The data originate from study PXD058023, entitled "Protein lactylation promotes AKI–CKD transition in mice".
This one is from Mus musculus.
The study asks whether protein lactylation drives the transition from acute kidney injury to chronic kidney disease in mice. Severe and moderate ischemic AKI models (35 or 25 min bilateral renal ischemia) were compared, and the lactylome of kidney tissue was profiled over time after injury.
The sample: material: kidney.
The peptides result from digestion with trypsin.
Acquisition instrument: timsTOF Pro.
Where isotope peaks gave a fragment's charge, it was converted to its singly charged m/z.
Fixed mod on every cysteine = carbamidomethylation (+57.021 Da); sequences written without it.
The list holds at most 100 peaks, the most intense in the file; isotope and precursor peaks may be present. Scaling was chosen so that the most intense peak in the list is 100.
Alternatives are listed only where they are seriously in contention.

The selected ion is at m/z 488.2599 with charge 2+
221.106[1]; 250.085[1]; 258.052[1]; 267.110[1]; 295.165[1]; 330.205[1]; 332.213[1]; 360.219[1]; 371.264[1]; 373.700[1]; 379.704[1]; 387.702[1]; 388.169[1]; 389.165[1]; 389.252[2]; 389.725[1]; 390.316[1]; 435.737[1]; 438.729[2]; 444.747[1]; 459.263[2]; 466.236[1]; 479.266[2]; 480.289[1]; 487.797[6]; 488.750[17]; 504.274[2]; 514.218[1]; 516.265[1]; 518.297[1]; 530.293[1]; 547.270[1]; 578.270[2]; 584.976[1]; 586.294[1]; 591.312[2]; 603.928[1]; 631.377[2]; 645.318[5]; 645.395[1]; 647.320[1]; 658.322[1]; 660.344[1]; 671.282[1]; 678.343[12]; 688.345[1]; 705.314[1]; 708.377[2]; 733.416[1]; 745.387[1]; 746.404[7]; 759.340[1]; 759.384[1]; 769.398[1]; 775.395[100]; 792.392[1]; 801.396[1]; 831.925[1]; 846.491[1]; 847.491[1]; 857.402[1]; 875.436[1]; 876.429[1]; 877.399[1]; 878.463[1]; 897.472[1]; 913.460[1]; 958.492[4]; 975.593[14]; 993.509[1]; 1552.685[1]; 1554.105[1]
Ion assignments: 389.252 is y(2), 504.274 is y(3), 591.312 is y(4), 678.343 is y(5), 775.395 is y(6), 444.747 is y(7)^2, 801.396 is b(7), 435.737 is y(7)-18^2
Match: SLPSSDK[hydroxyisobutyryl]R (prob. 90%)
Monoisotopic mass: 974.5033 Da | Mass error: +2.0 ppm | Intensity explained: 54% | Cleavages seen: 7 of 7 | Organism: Mus musculus | Observed mass: 974.505 Da